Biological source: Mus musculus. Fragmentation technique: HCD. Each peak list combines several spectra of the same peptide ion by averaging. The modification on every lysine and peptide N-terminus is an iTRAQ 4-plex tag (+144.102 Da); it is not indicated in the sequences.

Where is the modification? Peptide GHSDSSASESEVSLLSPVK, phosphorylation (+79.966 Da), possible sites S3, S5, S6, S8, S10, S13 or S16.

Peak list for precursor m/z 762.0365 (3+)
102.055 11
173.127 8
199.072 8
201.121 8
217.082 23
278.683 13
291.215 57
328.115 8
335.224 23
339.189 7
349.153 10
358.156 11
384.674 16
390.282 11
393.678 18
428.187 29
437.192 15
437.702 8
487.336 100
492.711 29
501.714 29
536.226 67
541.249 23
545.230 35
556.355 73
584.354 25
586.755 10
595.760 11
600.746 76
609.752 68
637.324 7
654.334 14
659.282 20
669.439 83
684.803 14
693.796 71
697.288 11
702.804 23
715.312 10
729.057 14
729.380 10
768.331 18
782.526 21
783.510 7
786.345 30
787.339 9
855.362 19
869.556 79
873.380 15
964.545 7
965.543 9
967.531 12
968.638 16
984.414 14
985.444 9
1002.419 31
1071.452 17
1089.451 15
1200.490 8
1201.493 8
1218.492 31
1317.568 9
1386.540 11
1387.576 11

y4 at 654.334 and b13^2 at 702.804 can be matched with the modification on S16, but not with it on S13. S16 accounts for b10^2 at 545.230, b11^2 at 609.752 and b11 at 1218.492, which S10 cannot do. With the modification on S16 there is a fit to b10^2 at 545.230, b11^2 at 609.752 and b11 at 1218.492; with it on S8 there is not. The site is S16, and the peptide is written GHSDSSASESEVSLLS[Phospho]PVK.

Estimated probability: 99%
Peak identities: y1 = 291.215; y2 = 390.282; y3 = 487.336; y4 = 654.334; y7 = 967.531; b2 = 339.189; b4 = 541.249; b6 = 715.312; b6^2 = 358.156; b7 = 786.345; b7^2 = 393.678; b8 = 873.380; b8^2 = 437.192; b9 = 1002.419; b9^2 = 501.714; b10 = 1089.451; b10^2 = 545.230; b11 = 1218.492; b11^2 = 609.752; b12 = 1317.568; b12^2 = 659.282; b13^2 = 702.804; y4-98 = 556.355; y4-98^2 = 278.683; y5-98 = 669.439; y5-98^2 = 335.224; y6-98 = 782.526; y7-98 = 869.556; b6-18^2 = 349.153; b7-18 = 768.331; b7-18^2 = 384.674; b8-18 = 855.362; b8-18^2 = 428.187; b9-18 = 984.414; b9-18^2 = 492.711; b10-18 = 1071.452; b10-18^2 = 536.226; b11-18 = 1200.490; b11-18^2 = 600.746; b13-18^2 = 693.796; precursor-98^3 = 729.380; int SL-28 = 173.127; int SE-18 = 199.072; int SL = 201.121; int SE = 217.082; E immonium = 102.055; b7+i = 787.339; b11-18+i = 1201.493